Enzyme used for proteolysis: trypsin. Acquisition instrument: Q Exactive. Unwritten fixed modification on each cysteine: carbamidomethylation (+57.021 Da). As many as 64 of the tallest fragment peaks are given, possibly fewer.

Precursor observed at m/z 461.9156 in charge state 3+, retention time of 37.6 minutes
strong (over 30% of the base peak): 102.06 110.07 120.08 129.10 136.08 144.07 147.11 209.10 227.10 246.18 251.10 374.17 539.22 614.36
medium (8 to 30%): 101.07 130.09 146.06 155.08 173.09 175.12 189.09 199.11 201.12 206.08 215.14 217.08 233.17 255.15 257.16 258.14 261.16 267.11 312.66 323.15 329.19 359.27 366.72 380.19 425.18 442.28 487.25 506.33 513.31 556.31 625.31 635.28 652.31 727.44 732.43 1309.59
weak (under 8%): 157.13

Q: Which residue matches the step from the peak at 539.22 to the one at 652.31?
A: The gap comes to 113.09. The residue that fits is leucine or isoleucine (L/I), residue mass 113.08.

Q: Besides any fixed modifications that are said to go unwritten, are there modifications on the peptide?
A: No, none.

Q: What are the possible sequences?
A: DTAHNLPEFIVK
ID confidence: 0.99

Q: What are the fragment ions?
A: [(102.06, "Imm-E"), (110.07, "Imm-H"), (120.08, "Imm-F"), (129.10, "y1-H2O"), (130.09, "y1-NH3"), (147.11, "y1"), (189.09, "a2"), (217.08, "b2"), (246.18, "y2"), (323.15, "internal AHN"), (359.27, "y3"), (366.72, "y6++"), (374.17, "internal PEF"), (425.18, "b4"), (487.25, "internal LPEF"), (506.33, "y4"), (539.22, "b5"), (635.28, "b6-NH3"), (652.31, "b6"), (732.43, "y6")]
Likely also present: DYLEHITAIGPR (3+, m/z 462.25): y1 175.12, y3 329.19, y4 442.28, y6 614.36, y7 727.44